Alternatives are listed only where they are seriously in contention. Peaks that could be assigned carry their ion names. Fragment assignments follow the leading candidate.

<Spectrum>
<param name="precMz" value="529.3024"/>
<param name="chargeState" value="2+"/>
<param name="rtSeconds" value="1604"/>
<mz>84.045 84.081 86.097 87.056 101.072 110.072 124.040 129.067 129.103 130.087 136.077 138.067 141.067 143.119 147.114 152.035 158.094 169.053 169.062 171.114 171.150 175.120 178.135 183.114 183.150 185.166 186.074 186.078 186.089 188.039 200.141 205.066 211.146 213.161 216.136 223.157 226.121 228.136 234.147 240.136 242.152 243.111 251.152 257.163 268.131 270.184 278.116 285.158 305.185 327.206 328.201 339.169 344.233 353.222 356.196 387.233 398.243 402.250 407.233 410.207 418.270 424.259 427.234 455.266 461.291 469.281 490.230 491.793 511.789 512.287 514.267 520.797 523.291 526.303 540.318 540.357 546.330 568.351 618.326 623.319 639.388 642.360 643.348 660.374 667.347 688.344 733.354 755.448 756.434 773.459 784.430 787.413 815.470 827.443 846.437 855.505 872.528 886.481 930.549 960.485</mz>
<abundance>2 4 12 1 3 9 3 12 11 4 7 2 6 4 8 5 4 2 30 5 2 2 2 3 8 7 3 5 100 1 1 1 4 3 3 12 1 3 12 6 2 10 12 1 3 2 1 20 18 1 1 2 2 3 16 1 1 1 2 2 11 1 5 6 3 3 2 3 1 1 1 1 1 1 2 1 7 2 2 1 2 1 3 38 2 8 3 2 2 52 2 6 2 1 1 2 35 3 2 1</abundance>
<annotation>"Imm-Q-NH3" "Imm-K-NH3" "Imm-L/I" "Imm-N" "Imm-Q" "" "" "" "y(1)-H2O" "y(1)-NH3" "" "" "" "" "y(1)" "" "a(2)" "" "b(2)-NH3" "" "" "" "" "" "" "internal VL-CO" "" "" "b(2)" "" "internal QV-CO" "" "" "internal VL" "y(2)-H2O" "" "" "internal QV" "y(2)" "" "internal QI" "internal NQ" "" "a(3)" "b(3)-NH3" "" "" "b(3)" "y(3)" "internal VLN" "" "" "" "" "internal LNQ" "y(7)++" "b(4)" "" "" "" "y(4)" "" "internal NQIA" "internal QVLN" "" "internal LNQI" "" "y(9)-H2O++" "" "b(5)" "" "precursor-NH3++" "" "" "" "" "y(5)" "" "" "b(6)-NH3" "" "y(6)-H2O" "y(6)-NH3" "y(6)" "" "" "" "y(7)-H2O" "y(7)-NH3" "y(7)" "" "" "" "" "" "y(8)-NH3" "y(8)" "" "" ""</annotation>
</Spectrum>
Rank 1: GQVLNQIASK
Confidence: 99%
Modified residues: none
Molecular formula: C45H80N14O15
Intensity explained: 71%
Backbone bonds with an ion: 8 of 9
Protein's organism: Prevotella intermedia
Neutral mass: 1056.590 Da
Residues whose order the peaks leave open: G1-Q2
Probably mixed in: AVVVGNDNLR [z=2] - 171.114 is b(2) | 175.120 is y(1) | 270.184 is b(3) | 402.250 is y(3) | 540.318 is b(6) | 688.344 is y(6) | 787.413 is y(7) | 886.481 is y(8)

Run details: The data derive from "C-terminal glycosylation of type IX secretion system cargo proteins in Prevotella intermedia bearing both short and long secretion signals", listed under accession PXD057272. Source organism: Prevotella intermedia ATCC 25611 = DSM 20706. Recorded for this sample: strain: ATCC 25611; medium: brain-heart infusion and tryptic soy broth with hemin, vitamin K and cysteine; time: 24 h growth. The sample was digested using trypsin. For these measurements the instrument was Orbitrap Fusion Lumos.